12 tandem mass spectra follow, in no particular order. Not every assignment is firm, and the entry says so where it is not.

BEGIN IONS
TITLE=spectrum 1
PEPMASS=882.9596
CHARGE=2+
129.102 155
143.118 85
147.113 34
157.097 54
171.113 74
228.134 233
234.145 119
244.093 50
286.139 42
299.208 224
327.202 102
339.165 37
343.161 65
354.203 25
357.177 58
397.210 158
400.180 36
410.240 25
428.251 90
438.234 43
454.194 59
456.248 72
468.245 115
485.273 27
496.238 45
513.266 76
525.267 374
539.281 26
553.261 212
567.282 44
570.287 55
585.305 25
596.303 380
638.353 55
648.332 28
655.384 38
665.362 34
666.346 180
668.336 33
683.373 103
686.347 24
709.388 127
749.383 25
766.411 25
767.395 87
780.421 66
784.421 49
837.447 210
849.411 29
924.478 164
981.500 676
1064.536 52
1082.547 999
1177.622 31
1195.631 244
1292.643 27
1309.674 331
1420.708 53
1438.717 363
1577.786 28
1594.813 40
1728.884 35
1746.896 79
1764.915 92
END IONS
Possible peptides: {"GIGVENLTGSGAIAGAYSK": "99%"}
Share of listed intensity explained: 91%
Order not shown by the fragments: G1-I2
Assignments:
mz,ion
1082.547,y12
981.500,y11
596.303,y6
525.267,y5
1438.717,y15
1309.674,y14
1195.631,y13
228.134,b3
299.208,a4
553.261,b6-17
837.447,y9
666.346,b7-17
924.478,y10
397.210,y3
129.102,y1-18
709.388,y7
234.145,y2
468.245,y4
683.373,b7
327.202,b4
1764.915,precursor
428.251,a5
767.395,b8-17
143.118,a2
171.113,b2
456.248,b5
780.421,y8
343.161,int. VEN
357.177,int. ENL
570.287,b6
157.097,int. GV
1420.708,y15-18
1064.536,y12-18
244.093,int. EN
784.421,b8
438.234,b5-18
286.139,int. GVE
1594.813,y17
339.165,int. ENL-18
400.180,int. GVEN
147.113,y1
665.362,b7-18
1177.622,y13-18
1577.786,y17-17
1292.643,y14-17
766.411,b8-18

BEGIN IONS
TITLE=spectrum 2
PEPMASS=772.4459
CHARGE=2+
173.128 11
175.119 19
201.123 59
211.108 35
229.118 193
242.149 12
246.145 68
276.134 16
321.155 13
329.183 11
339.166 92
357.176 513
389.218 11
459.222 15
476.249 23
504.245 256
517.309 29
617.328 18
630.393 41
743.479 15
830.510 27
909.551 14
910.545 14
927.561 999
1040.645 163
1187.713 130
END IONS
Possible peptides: {"[Formyl]-SLQFLPSIISAALR": "75%", "S[Formyl]LQFLPSIISAALR": "15%"}
Localization is not certain.
Assignments (top candidate):
mz,ion
927.561,y9
357.176,b3
504.245,b4
229.118,b2
1040.645,y10
1187.713,y11
339.166,b3-18
201.123,a2
630.393,y6
211.108,b2-18
517.309,y5
830.510,y8
476.249,a4
175.119,y1
617.328,b5
276.134,int. QF
743.479,y7
909.551,y9-18
242.149,int. LQ
329.183,a3
389.218,int. LQF

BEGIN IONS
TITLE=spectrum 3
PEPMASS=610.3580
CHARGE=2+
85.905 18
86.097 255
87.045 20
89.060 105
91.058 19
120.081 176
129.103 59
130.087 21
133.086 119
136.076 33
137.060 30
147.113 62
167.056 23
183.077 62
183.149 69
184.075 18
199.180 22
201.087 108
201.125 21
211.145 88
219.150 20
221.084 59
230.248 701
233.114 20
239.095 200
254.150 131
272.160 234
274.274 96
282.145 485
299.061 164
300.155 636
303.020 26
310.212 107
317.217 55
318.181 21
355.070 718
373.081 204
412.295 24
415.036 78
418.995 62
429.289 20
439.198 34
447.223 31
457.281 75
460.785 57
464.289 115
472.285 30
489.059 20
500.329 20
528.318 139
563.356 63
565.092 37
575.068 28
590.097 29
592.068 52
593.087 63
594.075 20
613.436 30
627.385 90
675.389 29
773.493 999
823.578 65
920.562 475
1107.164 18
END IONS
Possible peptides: {"[Formyl]-ATVFPLVFAVK": "60%", "AT[Formyl]VFPLVFAVK": "25%", "other": "15%"}
Localization is not certain.
Assignments (top candidate):
mz,ion
773.493,y7
300.155,b3
282.145,b3-18
920.562,y8
86.097,Imm-L/I
272.160,a3
120.081,Imm-F
528.318,int. PLVFA
464.289,y4
201.087,b2
310.212,int. PLV
627.385,int. PLVFAV
211.145,int. PL
457.281,int. VFPL
183.149,int. PL-28
563.356,y5
183.077,b2-18
147.113,y1
129.103,y1-18
460.785,y8^2+
317.217,y3
447.223,b4
130.087,y1-17
201.125,int. TV
318.181,int. VFA

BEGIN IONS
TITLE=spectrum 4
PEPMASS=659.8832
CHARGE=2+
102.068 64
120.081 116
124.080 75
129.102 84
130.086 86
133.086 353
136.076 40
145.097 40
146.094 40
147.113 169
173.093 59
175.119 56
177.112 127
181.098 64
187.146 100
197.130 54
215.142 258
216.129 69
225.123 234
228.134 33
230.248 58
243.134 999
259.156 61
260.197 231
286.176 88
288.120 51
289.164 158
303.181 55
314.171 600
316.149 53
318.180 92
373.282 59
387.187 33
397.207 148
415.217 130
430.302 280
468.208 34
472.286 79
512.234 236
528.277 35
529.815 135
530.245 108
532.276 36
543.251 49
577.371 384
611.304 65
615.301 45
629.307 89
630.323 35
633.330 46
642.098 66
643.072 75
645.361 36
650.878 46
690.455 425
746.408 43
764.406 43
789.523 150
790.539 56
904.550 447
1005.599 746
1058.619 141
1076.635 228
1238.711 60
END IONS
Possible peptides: {"[Formyl]-TLATDVLFGLLK": "85%", "T[Formyl]LATDVLFGLLK": "5%"}
Localization is not certain.
Share of listed intensity explained: 74%
Order not shown by the fragments: T1-L2
Assignments (top candidate):
mz,ion
243.134,b2
1005.599,y9
314.171,b3
904.550,y8
690.455,y6
577.371,y5
430.302,y4
512.234,b5-18
225.123,b2-18
260.197,y2
1076.635,y10
147.113,y1
789.523,y7
397.207,b4-18
1058.619,y10-18
529.815,y10-18^2+
415.217,b4
120.081,Imm-F
530.245,b5
318.180,int. LFG
629.307,b6
286.176,a3
130.086,y1-17
129.102,y1-18
611.304,b6-18
173.093,int. AT
373.282,y3
316.149,int. TDV
288.120,int. ATD
650.878,precursor-18^2+
145.097,int. AT-28
387.187,int. ATDV

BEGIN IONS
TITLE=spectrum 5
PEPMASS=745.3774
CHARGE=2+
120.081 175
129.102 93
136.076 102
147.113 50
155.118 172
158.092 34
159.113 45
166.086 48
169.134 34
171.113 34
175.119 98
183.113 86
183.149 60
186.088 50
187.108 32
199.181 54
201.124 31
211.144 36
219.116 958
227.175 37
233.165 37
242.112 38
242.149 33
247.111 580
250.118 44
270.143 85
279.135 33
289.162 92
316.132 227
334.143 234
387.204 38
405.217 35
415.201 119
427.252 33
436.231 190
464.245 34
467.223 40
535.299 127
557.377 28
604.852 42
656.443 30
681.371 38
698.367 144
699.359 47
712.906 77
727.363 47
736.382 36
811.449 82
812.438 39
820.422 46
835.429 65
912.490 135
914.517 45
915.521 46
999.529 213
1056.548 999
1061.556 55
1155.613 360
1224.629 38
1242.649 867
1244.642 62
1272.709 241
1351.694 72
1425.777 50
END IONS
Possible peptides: {"M[Oxidation]VSVGSTLYVFGGR selected as M+1": "99%"}
Share of listed intensity explained: 74%
Order not shown by the fragments: M1-V2
Assignments:
mz,ion
1056.548,y10
219.116,a2
1242.649,y12
247.111,b2
1155.613,y11
334.143,b3
316.132,b3-18
999.529,y9
436.231,y4
120.081,Imm-F
698.367,y6
912.490,y8
535.299,y5
415.201,b4-18
136.076,Imm-Y
175.119,y1
289.162,y3
183.113,b2-64
270.143,b3-64
811.449,y7
159.113,int. VS-28
1224.629,y12-18
158.092,y1-17
187.108,int. VS

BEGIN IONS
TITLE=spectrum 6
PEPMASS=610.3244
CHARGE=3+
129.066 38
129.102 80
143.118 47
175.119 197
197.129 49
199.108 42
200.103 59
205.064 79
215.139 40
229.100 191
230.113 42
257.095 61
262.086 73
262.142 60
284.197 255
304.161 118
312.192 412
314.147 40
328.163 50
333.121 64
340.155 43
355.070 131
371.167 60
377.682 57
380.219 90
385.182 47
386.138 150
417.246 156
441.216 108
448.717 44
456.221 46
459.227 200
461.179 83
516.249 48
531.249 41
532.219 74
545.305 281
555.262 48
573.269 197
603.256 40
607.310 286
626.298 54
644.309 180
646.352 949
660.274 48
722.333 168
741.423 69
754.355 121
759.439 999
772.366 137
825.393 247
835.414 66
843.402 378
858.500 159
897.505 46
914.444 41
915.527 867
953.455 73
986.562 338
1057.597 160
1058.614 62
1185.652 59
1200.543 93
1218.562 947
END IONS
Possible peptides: {"[Formyl]-IGIM[Oxidation]GGAQAAGVLTQIER": "85%", "other": "15%"}
Share of listed intensity explained: 72%
Order not shown by the fragments: I1-G2
Assignments:
mz,ion
759.439,y6
646.352,y5
915.527,y8
312.192,b3
843.402,b9
986.562,y9
545.305,y4
284.197,a3
825.393,b9-18
459.227,b4
573.269,b6
175.119,y1
644.309,b7
1057.597,y10
858.500,y7
417.246,y3
772.366,b8
754.355,b8-18
304.161,y2
441.216,b4-18
380.219,y6^2+
205.064,int. M[Oxidation]G
262.086,int. M[Oxidation]GG
953.455,b11-18
741.423,y6-18
333.121,int. M[Oxidation]GGA
1185.652,y11
200.103,int. AQ
626.298,b7-18
328.163,int. GAQA
197.129,int. LT-18
516.249,b5
555.262,b6-18
230.113,int. TQ
199.108,b2
914.444,b10
215.139,int. LT
314.147,int. GGAQ
129.066,int. GA

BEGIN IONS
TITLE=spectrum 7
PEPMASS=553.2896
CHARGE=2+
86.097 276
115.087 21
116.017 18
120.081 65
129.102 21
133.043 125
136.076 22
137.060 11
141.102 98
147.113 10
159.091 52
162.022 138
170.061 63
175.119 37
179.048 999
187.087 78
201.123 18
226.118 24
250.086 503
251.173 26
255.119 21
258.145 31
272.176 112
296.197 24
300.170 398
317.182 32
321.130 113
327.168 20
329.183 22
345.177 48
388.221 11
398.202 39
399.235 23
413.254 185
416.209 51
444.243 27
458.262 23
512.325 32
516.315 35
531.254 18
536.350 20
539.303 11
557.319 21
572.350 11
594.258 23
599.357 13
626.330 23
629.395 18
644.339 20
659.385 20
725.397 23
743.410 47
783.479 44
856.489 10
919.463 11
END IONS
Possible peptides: {"LWLVSSGLAC[Carbamidomethyl]": "99%"}
Share of listed intensity explained: 69%
Order not shown by the fragments: L1-W2, S6-G7
Assignments:
mz,ion
179.048,y1
250.086,y2
300.170,b2
86.097,Imm-L/I
413.254,b3
133.043,Imm-C(cam)
272.176,a2
159.091,Imm-W
345.177,int. SSGL
743.410,b7
512.325,b4
258.145,int. SGL
594.258,y6
725.397,b7-18
329.183,int. SGLA
599.357,b5
856.489,b8

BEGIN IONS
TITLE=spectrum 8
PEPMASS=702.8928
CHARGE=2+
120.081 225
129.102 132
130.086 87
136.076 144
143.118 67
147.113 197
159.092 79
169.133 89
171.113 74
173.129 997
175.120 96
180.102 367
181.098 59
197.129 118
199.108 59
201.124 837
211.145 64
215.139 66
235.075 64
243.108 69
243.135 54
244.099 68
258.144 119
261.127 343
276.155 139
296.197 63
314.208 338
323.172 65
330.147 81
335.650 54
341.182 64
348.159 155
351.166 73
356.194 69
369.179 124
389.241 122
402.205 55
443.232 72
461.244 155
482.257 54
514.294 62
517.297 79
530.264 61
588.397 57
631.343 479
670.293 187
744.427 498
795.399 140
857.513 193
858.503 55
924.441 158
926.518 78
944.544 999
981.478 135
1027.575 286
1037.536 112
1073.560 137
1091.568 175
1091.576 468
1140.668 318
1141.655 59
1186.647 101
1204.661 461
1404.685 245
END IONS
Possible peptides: {"SILM[Oxidation]SLINQLEK": "99%"}
Share of listed intensity explained: 70%
Order not shown by the fragments: S1-I2
Assignments:
mz,ion
944.544,y8
173.129,a2
201.124,b2
744.427,y6
631.343,y5
1091.576,y9
1204.661,y10
261.127,int. LM[Oxidation]
314.208,b3
1140.668,y10-64
1027.575,y9-64
147.113,y1
857.513,y7
348.159,int. LM[Oxidation]S
461.244,b4
276.155,y2
1073.560,y9-18
129.102,y1-18
389.241,y3
258.144,y2-18
1186.647,y10-18
130.086,y1-17
330.147,int. LM[Oxidation]S-18
517.297,y4
443.232,b4-18
243.108,int. NQ
356.194,int. INQ
215.139,int. LE-28
235.075,int. M[Oxidation]S
296.197,b3-18
530.264,b5-18
243.135,int. LE

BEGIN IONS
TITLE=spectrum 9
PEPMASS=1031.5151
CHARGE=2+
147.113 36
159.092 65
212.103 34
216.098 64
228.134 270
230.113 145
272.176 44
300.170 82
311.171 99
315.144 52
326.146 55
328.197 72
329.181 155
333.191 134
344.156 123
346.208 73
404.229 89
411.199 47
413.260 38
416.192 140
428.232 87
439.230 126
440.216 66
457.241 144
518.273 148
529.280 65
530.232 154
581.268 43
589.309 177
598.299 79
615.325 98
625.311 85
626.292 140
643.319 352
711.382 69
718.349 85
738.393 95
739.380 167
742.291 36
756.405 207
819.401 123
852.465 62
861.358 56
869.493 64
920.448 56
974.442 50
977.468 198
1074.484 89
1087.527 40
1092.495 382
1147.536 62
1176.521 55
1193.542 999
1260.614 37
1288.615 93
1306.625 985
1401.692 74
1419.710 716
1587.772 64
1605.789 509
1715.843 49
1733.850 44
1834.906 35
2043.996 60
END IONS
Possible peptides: {"INTQWLLTS[Formyl]GTTEANAWK": "90%"}
Share of listed intensity explained: 92%
Source protein: Streptavidin (P22629)
Protein's organism: Streptomyces avidinii
Order not shown by the fragments: I1-N2
Assignments:
mz,ion
1193.542,y11
1306.625,y12
1419.710,y13
1605.789,y14
1092.495,y10
643.319,b5
228.134,b2
756.405,b6
977.468,y9
589.309,y5
739.380,b6-17
329.181,b3
530.232,int. NTQW
518.273,y4
230.113,int. TQ
457.241,b4
416.192,int. TQW
626.292,b5-17
333.191,y2
439.230,b4-18
344.156,int. NTQ
819.401,y7
311.171,b3-18
615.325,a5
738.393,b6-18
1288.615,y12-18
1074.484,y10-18
404.229,y3
428.232,int. QWL
625.311,b5-18
718.349,y6
300.170,int. WL
1401.692,y13-18
440.216,b4-17
159.092,Imm-W
529.280,int. TQWL
1587.772,y14-18
869.493,b7
216.098,int. NT
852.465,b7-17
920.448,y8
326.146,int. NTQ-18
1176.521,y11-17
315.144,int. QW
1715.843,y15-18
1733.850,y15
272.176,int. WL-28
147.113,y1
1834.906,y16
212.103,int. TQ-18

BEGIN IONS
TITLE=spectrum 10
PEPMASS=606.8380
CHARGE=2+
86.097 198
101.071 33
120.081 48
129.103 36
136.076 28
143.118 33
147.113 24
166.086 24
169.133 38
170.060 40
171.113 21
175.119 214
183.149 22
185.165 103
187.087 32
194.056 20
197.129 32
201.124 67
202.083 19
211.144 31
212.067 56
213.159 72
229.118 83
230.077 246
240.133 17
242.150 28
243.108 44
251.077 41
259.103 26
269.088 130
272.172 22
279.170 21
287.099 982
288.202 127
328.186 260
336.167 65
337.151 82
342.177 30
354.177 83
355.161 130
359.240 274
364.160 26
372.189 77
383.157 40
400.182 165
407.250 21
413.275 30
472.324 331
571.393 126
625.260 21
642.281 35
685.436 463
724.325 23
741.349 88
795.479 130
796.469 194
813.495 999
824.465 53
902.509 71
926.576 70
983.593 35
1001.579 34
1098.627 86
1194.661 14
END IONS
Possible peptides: {"[Formyl]-SNGIQNVLALR": "70%", "S[Formyl]NGIQNVLALR": "15%"}
Localization is not certain.
Assignments (top candidate):
mz,ion
813.495,y7
287.099,b3
685.436,y6
472.324,y4
359.240,y3
230.077,b2
175.119,y1
86.097,Imm-L/I
796.469,y7-17
400.182,b4
269.088,b3-18
288.202,y2
571.393,y5
185.165,int. VL-28
741.349,b7
372.189,a4
213.159,int. VL
926.576,y8
212.067,b2-18
243.108,int. QN
383.157,b4-17
983.593,y9
642.281,b6
143.118,int. GI-28
101.071,Imm-Q
342.177,int. QNV
242.150,int. IQ
259.103,a3
724.325,b7-17
171.113,int. GI
407.250,y7^2+
625.260,b6-17
202.083,a2

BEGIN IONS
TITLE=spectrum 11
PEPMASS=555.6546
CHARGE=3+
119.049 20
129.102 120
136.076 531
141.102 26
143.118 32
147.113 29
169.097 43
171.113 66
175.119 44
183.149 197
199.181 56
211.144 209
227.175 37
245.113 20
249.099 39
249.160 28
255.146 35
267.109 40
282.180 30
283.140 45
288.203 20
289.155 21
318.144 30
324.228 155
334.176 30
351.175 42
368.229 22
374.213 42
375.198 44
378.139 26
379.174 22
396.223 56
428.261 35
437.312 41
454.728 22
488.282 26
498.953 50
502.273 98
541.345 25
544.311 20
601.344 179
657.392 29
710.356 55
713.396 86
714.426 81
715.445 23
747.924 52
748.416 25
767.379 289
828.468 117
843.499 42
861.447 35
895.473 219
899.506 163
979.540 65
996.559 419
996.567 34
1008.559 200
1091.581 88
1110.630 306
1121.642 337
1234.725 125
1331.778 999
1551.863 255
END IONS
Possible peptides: {"IGYPIIIKPTH[Carbamidomethyl]GGGGK": "70%", "other": "30%"}
Assignments:
mz,ion
1331.778,y13
136.076,Imm-Y
1121.642,y11
767.379,y8
1551.863,y15
895.473,y9
211.144,int. PI
1008.559,y10
183.149,int. PI-28
324.228,int. PII
1234.725,y12
129.102,y1-18
171.113,b2
199.181,int. II-28
747.924,y14^2+
498.953,y14^3+
375.198,y5
437.312,int. PIII
227.175,int. II
143.118,a2
334.176,b3
318.144,int. GYP
147.113,y1
657.392,b6
544.311,b5

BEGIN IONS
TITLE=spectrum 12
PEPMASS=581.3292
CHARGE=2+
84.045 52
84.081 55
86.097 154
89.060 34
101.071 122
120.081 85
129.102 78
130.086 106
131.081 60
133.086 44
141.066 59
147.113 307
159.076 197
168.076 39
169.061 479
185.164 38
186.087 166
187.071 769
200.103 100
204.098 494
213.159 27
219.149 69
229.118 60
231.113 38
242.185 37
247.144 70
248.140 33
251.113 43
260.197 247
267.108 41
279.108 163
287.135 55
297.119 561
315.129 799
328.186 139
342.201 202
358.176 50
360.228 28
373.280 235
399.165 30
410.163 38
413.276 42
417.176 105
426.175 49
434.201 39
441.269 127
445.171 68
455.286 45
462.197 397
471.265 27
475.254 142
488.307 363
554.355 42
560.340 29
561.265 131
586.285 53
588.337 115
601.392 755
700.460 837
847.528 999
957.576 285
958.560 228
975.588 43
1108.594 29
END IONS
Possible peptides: {"[Formyl]-SAQFVLDLLK": "80%", "S[Formyl]AQFVLDLLK": "10%"}
Localization is not certain.
Assignments (top candidate):
mz,ion
847.528,y7
700.460,y6
315.129,b3
187.071,b2
601.392,y5
297.119,b3-18
169.061,b2-18
462.197,b4
488.307,y4
147.113,y1
957.576,y8-18
260.197,y2
373.280,y3
958.560,y8-17
342.201,int. LDL
159.076,a2
86.097,Imm-L/I
475.254,int. FVLD
328.186,int. VLD
561.265,b5
441.269,int. VLDL
101.071,Imm-Q
130.086,y1-17
200.103,int. AQ
120.081,Imm-F
129.102,y1-18
247.144,int. FV
219.149,int. FV-28
445.171,b4-17
229.118,int. LD
287.135,a3
84.081,Imm-K-17
84.045,Imm-Q-17
455.286,int. LDLL
975.588,y8
434.201,a4
185.164,int. VL-28
242.185,y2-18
360.228,int. FVL
213.159,int. VL

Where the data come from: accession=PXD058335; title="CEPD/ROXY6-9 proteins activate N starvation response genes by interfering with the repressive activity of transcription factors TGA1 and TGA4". Source organism: Arabidopsis thaliana. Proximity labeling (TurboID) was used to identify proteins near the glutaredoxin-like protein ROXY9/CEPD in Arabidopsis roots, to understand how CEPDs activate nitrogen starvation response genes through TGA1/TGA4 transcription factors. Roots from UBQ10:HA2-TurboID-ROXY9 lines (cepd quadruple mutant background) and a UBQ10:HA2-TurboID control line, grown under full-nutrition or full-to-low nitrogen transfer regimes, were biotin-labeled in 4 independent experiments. The sample was digested using trypsin. Data acquired on Q Exactive HF. Fragments with a clear isotope pattern were recalculated as singly charged ions.